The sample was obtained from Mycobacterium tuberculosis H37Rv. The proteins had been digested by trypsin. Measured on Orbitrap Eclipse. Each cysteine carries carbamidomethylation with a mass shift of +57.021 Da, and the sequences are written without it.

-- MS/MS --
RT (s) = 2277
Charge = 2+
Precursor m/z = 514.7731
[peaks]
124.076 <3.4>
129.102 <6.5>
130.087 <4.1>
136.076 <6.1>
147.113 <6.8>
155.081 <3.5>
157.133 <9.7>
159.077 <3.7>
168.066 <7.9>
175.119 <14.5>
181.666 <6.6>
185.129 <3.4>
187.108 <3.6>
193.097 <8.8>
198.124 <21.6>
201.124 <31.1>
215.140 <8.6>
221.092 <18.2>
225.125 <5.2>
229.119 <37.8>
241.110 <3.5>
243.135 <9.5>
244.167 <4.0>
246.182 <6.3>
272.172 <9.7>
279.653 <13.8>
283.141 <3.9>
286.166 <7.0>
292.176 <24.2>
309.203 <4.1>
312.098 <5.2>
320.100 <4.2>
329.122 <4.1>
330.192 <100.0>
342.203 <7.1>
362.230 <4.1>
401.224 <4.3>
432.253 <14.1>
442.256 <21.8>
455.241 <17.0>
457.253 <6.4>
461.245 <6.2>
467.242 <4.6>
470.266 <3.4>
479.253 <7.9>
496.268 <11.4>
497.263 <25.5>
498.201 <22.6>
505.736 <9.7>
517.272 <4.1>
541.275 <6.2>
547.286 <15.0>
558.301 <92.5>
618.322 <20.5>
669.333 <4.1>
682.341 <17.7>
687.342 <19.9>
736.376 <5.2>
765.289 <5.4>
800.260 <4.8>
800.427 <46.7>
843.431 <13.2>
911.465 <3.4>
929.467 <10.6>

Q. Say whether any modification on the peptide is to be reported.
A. No, there is none to report.

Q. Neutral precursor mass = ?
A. 1027.532 Da, obtained as 2 × (m/z − 1.00728).

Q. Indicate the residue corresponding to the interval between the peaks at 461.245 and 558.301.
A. Observed difference: 97.056. Matching residue: proline (P). Residue mass: 97.053.

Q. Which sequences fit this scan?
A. VELEPGQTR
Estimated confidence: 0.99
Could also be: -

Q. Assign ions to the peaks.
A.
y1 175.12
y4 461.25
y5 558.30
y5++ 279.65
y6 687.34
y7 800.43
y8 929.47
b2 229.12
b3 342.20
y5-NH3 541.28
y6-H2O 669.33
y8-H2O 911.47
a2 201.12
PGQ internal 283.14

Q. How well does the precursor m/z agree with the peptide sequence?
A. Theoretical m/z 514.7722; mass error +1.8 ppm.